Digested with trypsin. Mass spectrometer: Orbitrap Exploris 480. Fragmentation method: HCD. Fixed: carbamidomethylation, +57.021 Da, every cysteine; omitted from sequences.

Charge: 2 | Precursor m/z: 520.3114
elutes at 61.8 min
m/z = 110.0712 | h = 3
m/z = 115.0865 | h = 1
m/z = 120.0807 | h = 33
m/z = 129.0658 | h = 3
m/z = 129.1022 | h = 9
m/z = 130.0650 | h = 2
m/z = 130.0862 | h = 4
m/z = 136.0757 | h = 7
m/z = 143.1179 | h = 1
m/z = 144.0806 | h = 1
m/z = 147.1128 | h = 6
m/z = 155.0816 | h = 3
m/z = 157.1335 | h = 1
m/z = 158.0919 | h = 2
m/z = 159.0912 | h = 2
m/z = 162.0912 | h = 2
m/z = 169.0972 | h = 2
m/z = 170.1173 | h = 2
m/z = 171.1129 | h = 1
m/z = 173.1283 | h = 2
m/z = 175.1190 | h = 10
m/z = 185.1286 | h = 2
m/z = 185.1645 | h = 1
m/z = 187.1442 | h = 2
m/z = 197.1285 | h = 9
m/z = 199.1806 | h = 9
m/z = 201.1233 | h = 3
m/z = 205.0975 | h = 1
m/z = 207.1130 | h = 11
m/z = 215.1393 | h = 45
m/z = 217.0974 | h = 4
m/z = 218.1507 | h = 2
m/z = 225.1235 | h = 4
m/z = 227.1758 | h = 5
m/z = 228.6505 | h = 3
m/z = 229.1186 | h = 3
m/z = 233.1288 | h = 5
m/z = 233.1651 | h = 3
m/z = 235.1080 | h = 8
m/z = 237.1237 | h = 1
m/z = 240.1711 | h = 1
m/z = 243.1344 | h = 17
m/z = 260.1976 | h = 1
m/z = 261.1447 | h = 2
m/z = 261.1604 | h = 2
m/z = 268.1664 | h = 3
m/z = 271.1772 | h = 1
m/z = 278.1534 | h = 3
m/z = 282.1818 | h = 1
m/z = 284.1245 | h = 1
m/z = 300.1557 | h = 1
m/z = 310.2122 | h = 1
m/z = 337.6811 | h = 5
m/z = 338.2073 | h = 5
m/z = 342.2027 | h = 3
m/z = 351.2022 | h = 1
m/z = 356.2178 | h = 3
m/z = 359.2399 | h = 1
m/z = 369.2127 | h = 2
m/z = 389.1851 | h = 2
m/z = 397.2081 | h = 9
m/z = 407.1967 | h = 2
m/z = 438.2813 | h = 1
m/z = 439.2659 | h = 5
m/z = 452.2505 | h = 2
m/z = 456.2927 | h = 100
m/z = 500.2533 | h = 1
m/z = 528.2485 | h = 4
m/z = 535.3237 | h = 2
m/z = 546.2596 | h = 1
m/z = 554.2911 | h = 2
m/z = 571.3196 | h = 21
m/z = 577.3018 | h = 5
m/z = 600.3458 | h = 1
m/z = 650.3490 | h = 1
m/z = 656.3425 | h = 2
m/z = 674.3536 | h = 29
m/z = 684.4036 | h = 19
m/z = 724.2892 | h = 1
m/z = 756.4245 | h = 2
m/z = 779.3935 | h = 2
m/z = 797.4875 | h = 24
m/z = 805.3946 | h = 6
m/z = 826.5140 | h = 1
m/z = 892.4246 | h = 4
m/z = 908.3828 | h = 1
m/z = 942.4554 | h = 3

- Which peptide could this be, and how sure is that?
  EILLDPALR
Est. probability: 0.99
Could also be: none

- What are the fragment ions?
  int AL-CO at 157.1335, y1-NH3 at 158.0919, int PA at 169.0972, y1 at 175.1190, int AL at 185.1286, int IL-CO at 199.1806, int LD-CO at 201.1233, a2 at 215.1393, b2-H2O at 225.1235, int IL at 227.1758, y4 2+ at 228.6505, int LD at 229.1186, b2 at 243.1344, y2-NH3 at 271.1772, int PAL at 282.1818, int DPA at 284.1245, b3-H2O at 338.2073, int LLD at 342.2027, b3 at 356.2178, y3 at 359.2399, int LDPA at 397.2081, y4-H2O at 438.2813, y4-NH3 at 439.2659, y4 at 456.2927, y5-NH3 at 554.2911, y5 at 571.3196, y6 at 684.4036, y7 at 797.4875

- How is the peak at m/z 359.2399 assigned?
  m/z 359.2399: y3, the last 3 residues (ALR), charge 1+.

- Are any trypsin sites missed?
  Missed sites: 0.

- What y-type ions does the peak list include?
  y1, y3, y4, y5, y6 and y7.

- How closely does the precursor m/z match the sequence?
  The error is +0.9 ppm relative to the theoretical m/z of 520.3109.